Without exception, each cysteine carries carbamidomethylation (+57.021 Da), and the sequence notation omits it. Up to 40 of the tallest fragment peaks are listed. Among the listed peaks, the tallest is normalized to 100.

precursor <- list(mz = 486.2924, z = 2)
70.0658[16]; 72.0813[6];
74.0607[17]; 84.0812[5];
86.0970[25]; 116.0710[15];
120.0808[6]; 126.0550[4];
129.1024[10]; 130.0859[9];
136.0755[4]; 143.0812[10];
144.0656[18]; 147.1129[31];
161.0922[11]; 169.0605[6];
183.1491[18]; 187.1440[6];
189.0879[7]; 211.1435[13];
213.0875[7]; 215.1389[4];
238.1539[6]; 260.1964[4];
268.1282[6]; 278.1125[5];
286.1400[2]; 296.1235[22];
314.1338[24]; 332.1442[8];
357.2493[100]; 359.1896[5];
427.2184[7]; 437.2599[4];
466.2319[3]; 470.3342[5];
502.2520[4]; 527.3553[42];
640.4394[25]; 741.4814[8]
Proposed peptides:
  [+42.0106]-TSTIGIPIK [99%]
Cleavages seen: 8 of 8
Stretches of unproven order: none
Assigned peaks:
147.1129	y1
260.1964	y2
357.2493	y3
470.3342	y4
527.3553	y5
640.4394	y6
741.4814	y7
144.0656	b1
332.1442	b3
502.2520	b5
129.1024	y1-H2O
130.0859	y1-NH3
213.0875	b2-H2O
314.1338	b3-H2O
427.2184	b4-H2O
116.0710	a1
161.0922	int ST-CO
183.1491	int IP-CO
187.1440	int TI-CO
189.0879	int ST
211.1435	int IP
215.1389	int TI
359.1896	int STIG
70.0658	P immonium
74.0607	T immonium
84.0812	K-NH3 immonium
86.0970	L/I immonium

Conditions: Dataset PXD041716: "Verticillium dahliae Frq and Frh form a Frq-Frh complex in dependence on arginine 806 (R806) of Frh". The biological material was derived from Verticillium dahliae JR2. The sample: strain: JR2; material: mycelium; medium: simulated xylem medium; time: 2 days; extract: GFP pull-down eluate. Protein digestion was performed with trypsin. Instrument = Q Exactive HF. Charge deconvolution was applied to those fragments whose charge was readable.